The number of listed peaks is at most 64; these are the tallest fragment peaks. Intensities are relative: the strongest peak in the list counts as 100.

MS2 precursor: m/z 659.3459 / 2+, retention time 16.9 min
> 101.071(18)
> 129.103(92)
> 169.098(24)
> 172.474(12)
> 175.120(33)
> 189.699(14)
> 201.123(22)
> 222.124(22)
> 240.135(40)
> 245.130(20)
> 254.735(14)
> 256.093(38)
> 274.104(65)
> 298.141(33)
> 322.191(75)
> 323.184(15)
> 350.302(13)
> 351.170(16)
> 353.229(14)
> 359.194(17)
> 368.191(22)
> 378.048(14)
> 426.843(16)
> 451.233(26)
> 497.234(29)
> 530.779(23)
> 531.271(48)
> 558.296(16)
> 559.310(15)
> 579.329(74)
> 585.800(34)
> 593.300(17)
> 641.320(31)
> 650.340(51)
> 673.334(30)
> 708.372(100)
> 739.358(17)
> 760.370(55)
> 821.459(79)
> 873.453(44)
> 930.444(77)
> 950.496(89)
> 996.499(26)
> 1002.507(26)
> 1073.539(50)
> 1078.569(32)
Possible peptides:
#1 (pyro)-QKQELEKEFR (prob. 0.99)
Explained intensity: 51%
Protein: Ribonuclease Y (rny, A0A4P6HP30)
Residues: 68-77
Annotated peaks:
- y1 +R, 175.120
- y2 +F, 322.191
- y3 +E, 451.233
- y4 +K, 579.329
- y5 +E, 708.372
- y6 +L, 821.459
- y7 +E, 950.496
- y8 +Q, 1078.569
- b2 +(pyro)-QK, 240.135
- b3 +Q, 368.191
- b4 +E, 497.234
- b6 +LE, 739.358
- b8 +KE, 996.499
- y8-H2O^2+, 530.779
- y8-NH3^2+, 531.271
- b2-H2O, 222.124
- b3-NH3, 351.170
- b5-NH3, 593.300
- prec-H2O^2+, 650.340
- Q immonium, 101.071

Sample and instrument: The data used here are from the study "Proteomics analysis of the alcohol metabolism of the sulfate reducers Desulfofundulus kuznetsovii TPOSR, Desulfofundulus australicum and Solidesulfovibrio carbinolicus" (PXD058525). Conditions of this sample: material: cells; genotype: wild type; treatment: electron donor: ethanol; dose: 20 mM; medium: sulfate basal medium with cobalt and vitamin B12; time: mid-exponential phase. The proteins underwent trypsin digestion. Acquisition: HCD on Orbitrap Exploris 480.